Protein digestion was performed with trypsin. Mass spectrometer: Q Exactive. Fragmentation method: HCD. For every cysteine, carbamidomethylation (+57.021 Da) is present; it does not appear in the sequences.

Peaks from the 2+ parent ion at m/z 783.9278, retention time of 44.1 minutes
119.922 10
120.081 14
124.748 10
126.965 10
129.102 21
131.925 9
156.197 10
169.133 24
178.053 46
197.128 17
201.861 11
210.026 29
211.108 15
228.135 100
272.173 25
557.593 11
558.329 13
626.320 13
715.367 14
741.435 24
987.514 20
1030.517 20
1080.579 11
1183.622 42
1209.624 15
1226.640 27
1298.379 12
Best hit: LNIPVSEVNPR(+0.98)EAK (75%); alternatively LNIPVSEVN(+0.98)PREAK (5%)
These differ only in where the modification sits.
Measured neutral mass: 1565.841 Da
Peak identities for the leading candidate: 715.367: y6; 1030.517: y9; 1226.640: y11; 228.135: b2; 129.102: y1-H2O; 1209.624: y11-NH3; 211.108: b2-NH3